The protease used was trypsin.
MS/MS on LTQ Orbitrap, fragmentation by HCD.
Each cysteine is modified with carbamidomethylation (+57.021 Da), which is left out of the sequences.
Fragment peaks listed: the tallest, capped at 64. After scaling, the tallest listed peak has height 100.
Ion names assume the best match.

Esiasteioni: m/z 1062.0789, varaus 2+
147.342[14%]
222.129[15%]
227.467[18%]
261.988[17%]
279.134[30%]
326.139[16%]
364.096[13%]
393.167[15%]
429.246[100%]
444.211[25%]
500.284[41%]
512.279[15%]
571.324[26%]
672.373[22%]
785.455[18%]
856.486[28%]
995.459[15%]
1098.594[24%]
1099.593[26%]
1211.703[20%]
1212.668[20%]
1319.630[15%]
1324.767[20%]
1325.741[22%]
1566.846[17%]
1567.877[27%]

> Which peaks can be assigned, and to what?
429.246 is y4, 500.284 is y5, 571.324 is y6, 672.373 is y7, 785.455 is y8, 856.486 is y9, 1098.594 is y11, 1324.767 is y13, 1566.846 is y15, 444.211 is b5, 1099.593 is y11 M+1

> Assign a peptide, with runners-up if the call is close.
GVTDAINQLLNQALTAAPGQK
Estimated confidence: 0.99

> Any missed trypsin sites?
Zero missed sites.

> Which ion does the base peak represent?
m/z 429.246 is due to y4, that is, the last 4 residues (PGQK), charge 1+.

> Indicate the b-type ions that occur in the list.
b5.

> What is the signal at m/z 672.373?
The signal at m/z 672.373 is annotated y7: the last 7 residues (TAAPGQK), charge 1+.